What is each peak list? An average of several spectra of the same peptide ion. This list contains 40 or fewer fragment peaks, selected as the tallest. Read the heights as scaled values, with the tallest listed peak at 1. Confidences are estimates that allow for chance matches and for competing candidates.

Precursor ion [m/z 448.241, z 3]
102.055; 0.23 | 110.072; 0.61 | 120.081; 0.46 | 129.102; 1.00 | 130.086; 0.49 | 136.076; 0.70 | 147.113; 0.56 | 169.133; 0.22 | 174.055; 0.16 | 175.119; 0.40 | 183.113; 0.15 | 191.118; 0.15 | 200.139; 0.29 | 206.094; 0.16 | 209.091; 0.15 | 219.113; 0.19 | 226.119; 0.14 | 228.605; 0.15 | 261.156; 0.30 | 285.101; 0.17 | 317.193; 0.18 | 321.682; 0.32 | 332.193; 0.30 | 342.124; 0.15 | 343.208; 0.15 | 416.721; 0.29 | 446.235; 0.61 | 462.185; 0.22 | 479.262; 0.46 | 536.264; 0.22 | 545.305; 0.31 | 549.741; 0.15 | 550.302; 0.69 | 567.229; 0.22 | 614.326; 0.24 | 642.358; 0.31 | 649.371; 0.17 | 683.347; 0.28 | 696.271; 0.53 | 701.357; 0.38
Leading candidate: SIRDAASPVEAAR, probability 99%
Formula: C55H95N19O20
Calculated monoisotopic mass: 1341.7001 Da
Matched intensity: 27%
Protein: 3-keto-L-gulonate-6-phosphate decarboxylase UlaD (ulaD, P39304)
Residues whose order the peaks leave open: S1-A6
Assigned peaks: {"175.12": "y1 +R", "317.19": "y3 +AA", "446.24": "y4 +E", "545.31": "y5 +V", "642.36": "y6 +P", "321.68": "y6++", "614.33": "b6", "701.36": "b7 +S", "183.11": "b2-H2O", "683.35": "b7-H2O", "102.06": "imm. E"}

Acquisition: Sample: Escherichia coli. How were the ions fragmented? By HCD.